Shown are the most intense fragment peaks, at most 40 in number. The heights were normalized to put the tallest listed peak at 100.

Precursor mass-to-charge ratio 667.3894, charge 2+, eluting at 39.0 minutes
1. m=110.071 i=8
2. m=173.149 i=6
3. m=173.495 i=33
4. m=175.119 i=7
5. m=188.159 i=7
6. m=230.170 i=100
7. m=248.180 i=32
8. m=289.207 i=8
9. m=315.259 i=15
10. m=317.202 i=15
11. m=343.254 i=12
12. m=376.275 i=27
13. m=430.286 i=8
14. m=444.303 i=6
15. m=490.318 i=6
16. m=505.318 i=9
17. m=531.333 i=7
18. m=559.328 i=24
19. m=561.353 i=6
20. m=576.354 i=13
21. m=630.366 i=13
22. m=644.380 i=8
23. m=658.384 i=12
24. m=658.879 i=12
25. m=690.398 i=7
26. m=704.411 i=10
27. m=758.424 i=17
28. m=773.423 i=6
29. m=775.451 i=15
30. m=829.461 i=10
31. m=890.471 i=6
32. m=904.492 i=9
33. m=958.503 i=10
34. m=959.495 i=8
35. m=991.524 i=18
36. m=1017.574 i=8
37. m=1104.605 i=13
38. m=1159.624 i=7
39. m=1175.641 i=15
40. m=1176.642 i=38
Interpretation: no peptide assigned
Observed mass: 1332.764 Da

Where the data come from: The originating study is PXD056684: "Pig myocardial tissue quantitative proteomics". Source species: Sus scrofa domesticus. Experimental condition: strain: Large White; material: myocardial tissue. Proteolysis: trypsin. Spectra were acquired by HCD fragmentation; the instrument was Orbitrap Fusion.